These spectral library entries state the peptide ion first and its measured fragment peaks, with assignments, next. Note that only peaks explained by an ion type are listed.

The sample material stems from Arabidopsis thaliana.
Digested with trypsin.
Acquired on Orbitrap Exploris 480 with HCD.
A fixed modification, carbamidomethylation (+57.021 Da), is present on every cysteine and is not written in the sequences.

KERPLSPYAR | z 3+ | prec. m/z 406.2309
(136.074,47) imm(Y)
(175.117,43) y1
(246.153,17) y2
(253.636,49) y4^2+
(400.549,22) prec-NH3^3+
(409.213,41) y3
(506.262,100) y4
(535.784,16) y9-H2O^2+
(544.785,79) y9^2+
(803.427,27) y7
Estimated confidence: 0.99

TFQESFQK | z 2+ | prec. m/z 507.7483
(120.079,37) imm(F)
(129.100,36) y1-H2O
(130.085,9) y1-NH3
(147.111,17) y1
(221.125,100) a2
(249.119,10) b2
(257.155,5) y2-H2O
(258.143,12) y2-NH3
(275.168,5) y2
(422.232,6) y3
(638.302,15) y5
(748.353,6) y6-H2O
(749.339,26) y6-NH3
(766.362,20) y6
Estimated confidence: 0.99